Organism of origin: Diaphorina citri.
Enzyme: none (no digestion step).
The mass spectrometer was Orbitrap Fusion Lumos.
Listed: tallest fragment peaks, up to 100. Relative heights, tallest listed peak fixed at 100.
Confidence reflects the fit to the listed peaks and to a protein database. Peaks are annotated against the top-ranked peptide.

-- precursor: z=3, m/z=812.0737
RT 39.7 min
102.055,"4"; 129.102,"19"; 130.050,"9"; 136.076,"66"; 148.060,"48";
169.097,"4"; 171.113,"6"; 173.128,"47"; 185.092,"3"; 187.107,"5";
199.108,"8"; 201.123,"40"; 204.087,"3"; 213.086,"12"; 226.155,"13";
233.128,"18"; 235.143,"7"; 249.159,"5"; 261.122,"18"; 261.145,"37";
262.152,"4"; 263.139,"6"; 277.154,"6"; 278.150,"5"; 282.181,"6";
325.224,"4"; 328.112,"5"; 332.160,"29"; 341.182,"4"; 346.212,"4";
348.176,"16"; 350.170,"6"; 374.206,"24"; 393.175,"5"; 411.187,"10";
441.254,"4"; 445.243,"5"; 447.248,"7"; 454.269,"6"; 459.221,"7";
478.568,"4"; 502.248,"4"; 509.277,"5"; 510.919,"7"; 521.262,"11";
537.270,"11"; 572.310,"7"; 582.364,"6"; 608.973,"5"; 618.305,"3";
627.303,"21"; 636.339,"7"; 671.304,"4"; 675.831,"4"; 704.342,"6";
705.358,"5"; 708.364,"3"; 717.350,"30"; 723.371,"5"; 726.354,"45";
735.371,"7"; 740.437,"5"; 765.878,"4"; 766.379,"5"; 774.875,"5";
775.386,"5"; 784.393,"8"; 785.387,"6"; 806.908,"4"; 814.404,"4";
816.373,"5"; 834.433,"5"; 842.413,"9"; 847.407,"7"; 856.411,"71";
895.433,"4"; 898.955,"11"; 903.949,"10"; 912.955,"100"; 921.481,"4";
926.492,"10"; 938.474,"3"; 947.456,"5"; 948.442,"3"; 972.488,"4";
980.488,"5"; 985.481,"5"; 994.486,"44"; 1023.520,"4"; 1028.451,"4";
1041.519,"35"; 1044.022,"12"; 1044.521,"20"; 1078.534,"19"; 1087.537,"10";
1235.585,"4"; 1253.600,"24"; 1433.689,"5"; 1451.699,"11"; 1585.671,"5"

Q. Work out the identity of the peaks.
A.
- 148.06: y1 +E
- 261.15: y2 +L
- 348.18: y3 +S
- 447.25: y4 +V
- 226.16: b2 +PK
- 325.22: b3 +V
- 454.27: b4 +E
- 582.36: b5 +K
- 740.44: b7 +SA
- 926.49: b9 +GE
- 1041.52: b10 +D
- 521.26: b10++
- 1253.60: b12 +PD
- 627.30: b12++
- 675.83: b13++ +P
- 1451.70: b14 +T
- 726.35: b14++
- 774.88: b15++ +P
- 856.41: b16++ +Y
- 912.96: b17++ +L
- 994.49: b18++ +Y
- 1044.02: b19++ +V
- 1087.54: b20++ +S
- 130.05: y1-H2O
- 1023.52: b10-H2O
- 1235.59: b12-H2O
- 618.31: b12-H2O++
- 1433.69: b14-H2O
- 717.35: b14-H2O++
- 765.88: b15-H2O++
- 847.41: b16-H2O++
- 903.95: b17-H2O++
- 985.48: b18-H2O++
- 1078.53: b20-H2O++
- 169.10: int. VS-H2O
- 171.11: int. PT-CO
- 173.13: int. SL-CO
- 185.09: int. DP-CO
- 187.11: int. VS
- 199.11: int. PT
- 201.12: int. SL
- 213.09: int. DP
- 233.13: int. PY-CO
- 235.14: int. YV-CO
- 249.16: int. YL-CO
- 261.12: int. PY
- 263.14: int. YV
- 277.15: int. YL
- 328.11: int. DPD
- 332.16: int. YVS-H2O
- 350.17: int. YVS
- 374.21: int. PYL
- 411.19: int. PDPT
- 459.22: int. PTPY
- 537.27: int. PYLY
- 572.31: int. PTPYL
- 636.34: int. PYLYV
- 671.30: int. PDPTPY
- 723.37: int. PYLYVS
- 735.37: int. PTPYLY
- 102.06: immonium E
- 136.08: immonium Y
- 766.38: b15-H2O++ isotope
- 1044.52: b19++ isotope

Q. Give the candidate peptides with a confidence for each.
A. {"PKVEKSAGEDPDPTPYLYVSLE": "99%"}

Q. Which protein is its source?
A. Myosin heavy chain, muscle-like isoform X2 (LOC103524328, A0A3Q0JLG5), residues 2 to 23.

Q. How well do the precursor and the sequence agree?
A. Theoretical m/z 812.0723; mass error +1.7 ppm.

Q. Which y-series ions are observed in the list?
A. y1, y2, y3 and y4.

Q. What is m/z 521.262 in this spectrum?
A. The m/z 521.262 peak is b10++, meaning the first 10 residues (PKVEKSAGED), charge 2+.